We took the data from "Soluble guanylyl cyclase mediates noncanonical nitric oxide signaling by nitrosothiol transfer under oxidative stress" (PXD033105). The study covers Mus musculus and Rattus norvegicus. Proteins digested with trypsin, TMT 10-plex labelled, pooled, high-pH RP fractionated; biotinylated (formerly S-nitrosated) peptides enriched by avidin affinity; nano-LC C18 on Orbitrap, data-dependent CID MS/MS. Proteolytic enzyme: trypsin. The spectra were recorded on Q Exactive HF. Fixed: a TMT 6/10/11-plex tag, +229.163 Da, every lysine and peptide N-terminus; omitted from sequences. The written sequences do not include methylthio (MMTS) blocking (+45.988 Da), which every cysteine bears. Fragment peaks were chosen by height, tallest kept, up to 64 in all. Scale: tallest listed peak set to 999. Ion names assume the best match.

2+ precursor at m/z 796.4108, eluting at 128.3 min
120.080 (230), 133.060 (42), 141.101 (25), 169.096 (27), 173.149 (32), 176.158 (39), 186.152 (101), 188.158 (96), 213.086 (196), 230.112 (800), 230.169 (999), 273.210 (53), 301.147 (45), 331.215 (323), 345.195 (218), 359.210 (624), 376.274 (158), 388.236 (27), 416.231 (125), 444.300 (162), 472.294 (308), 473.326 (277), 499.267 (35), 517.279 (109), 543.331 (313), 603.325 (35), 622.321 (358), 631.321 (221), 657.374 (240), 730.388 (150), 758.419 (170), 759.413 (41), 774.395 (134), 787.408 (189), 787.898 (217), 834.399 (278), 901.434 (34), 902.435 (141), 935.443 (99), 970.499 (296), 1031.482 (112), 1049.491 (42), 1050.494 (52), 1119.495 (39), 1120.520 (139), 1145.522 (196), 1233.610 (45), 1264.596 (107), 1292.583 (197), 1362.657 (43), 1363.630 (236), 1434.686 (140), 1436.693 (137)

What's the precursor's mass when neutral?
Neutral mass: 1590.807 Da; formula: (m/z − 1.00728) × 2.

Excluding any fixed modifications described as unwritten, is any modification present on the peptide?
No modification to report.

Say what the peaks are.
376.274: y1 | 473.326: y2 | 622.321: y3 | 834.399: y5 | 935.443: y6 | 1049.491: y7 | 1120.520: y8 | 1233.610: y9 | 359.210: b1 | 472.294: b2 | 543.331: b3 | 657.374: b4 | 758.419: b5 | 970.499: b7 | 1119.495: b8 | 1031.482: y7-H2O | 331.215: a1 | 444.300: a2 | 787.408: p-H2O^2+ | 787.898: p-NH3^2+ | 213.086: int(PD) | 230.169: cleaved tag | 1050.494: y7 isotope

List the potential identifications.
ELANTPDCPK, 99%

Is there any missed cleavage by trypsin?
None.

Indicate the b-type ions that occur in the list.
b1, b2, b3, b4, b5, b7 and b8.

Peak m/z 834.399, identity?
Peak m/z 834.399 -> y5: the last 5 residues (PDCPK), charge 1+.

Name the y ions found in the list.
y1, y2, y3, y5, y6, y7, y8 and y9.